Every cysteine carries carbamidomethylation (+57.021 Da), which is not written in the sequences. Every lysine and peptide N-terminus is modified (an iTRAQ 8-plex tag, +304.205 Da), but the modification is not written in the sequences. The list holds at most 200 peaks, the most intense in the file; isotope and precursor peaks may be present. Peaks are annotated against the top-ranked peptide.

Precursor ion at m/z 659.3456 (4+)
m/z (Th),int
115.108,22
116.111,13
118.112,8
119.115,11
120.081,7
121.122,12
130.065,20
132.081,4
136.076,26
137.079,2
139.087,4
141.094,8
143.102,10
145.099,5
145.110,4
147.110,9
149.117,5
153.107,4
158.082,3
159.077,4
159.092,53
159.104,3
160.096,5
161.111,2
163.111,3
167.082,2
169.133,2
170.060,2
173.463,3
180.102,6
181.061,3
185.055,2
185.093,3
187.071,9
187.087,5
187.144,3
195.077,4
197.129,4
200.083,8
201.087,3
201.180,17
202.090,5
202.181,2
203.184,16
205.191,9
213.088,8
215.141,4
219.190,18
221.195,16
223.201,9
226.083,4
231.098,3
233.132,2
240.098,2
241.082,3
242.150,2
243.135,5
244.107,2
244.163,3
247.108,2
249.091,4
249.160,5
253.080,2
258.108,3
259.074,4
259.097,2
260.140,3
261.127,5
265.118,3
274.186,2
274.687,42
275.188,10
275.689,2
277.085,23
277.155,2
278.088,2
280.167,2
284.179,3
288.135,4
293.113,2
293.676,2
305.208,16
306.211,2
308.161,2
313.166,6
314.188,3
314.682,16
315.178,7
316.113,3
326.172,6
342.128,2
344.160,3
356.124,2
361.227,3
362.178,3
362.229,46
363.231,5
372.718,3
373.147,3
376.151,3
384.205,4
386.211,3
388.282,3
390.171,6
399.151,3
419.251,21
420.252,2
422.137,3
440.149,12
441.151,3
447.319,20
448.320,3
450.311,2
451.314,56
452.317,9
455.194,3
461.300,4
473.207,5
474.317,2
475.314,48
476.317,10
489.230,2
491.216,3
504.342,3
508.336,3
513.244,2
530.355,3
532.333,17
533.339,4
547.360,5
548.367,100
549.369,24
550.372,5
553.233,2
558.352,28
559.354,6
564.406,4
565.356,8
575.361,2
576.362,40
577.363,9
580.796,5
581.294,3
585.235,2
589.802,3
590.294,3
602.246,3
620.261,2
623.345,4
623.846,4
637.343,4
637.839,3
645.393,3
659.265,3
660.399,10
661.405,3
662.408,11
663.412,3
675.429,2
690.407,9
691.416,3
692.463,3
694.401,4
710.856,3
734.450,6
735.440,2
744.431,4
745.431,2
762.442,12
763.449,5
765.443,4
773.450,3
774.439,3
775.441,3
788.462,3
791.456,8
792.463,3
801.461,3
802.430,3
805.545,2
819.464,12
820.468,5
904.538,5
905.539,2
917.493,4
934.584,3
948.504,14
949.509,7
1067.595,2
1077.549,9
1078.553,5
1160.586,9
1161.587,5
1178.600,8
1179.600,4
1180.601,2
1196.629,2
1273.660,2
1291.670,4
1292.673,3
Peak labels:
451.314  y1 +K
548.367  y2 +P
274.687  y2^2+
662.408  y3 +N
791.456  y4 +E
904.538  y5 +L
1067.595  y6 +Y
1196.629  y7 +E
362.229  b1 +G
475.314  b2 +I
576.362  b3 +T
762.442  b4 +W
819.464  b5 +G
948.504  b6 +E
1077.549  b7 +E
1178.600  b8 +T
1291.670  b9 +L
530.355  y2-18
645.393  y3-17
773.450  y4-18
774.439  y4-17
558.352  b3-18
744.431  b4-18
801.461  b5-18
1160.586  b8-18
1273.660  b9-18
447.319  a2
734.450  a4
159.077  internal-GE-28
187.071  internal-GE
231.098  internal-ET
233.132  internal-LM[Oxidation]-28
243.135  internal-LE
244.107  internal-WG
249.160  internal-YL-28
259.074  internal-M[Oxidation]E-18
260.140  internal-TW-28
261.127  internal-LM[Oxidation]
265.118  internal-EY-28
277.085  internal-M[Oxidation]E
277.155  internal-YL
288.135  internal-TW
293.113  internal-EY
316.113  internal-GEE
373.147  internal-WGE
422.137  internal-M[Oxidation]EY-18
440.149  internal-M[Oxidation]EY
491.216  internal-ETLM[Oxidation]
553.233  internal-LM[Oxidation]EY
136.076  imm. Y
159.092  imm. W
305.208  tag ion
115.108  reporter
116.111  reporter
118.112  reporter
119.115  reporter
121.122  reporter
137.079  imm. Y iso1
160.096  imm. W iso1
275.188  y2^2+ iso1
275.689  y2^2+ iso2
278.088  internal-M[Oxidation]E iso1
306.211  tag ion iso1
363.231  b1 iso1
441.151  internal-M[Oxidation]EY iso1
448.320  a2 iso1
452.317  y1 iso1
476.317  b2 iso1
549.369  y2 iso1
550.372  y2 iso2
559.354  b3-18 iso1
577.363  b3 iso1
663.412  y3 iso1
745.431  b4-18 iso1
763.449  b4 iso1
775.441  y4-17 iso1
792.463  y4 iso1
820.468  b5 iso1
905.539  y5 iso1
949.509  b6 iso1
1078.553  b7 iso1
1161.587  b8-18 iso1
1179.600  b8 iso1
1180.601  b8 iso2
1292.673  b9 iso1
Ranked matches:
#1 GITWGEETLM[Oxidation]EYLENPK, high, 99%
Modifications: oxidation on M10; Monoisotopic mass: 2633.3508 Da; Residues whose order the peaks leave open: none

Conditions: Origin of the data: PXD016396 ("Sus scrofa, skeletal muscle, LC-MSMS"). Sample source (organism): Sus scrofa domesticus. The peptides result from digestion with trypsin. Acquisition details: instrument Orbitrap Fusion, fragmentation HCD.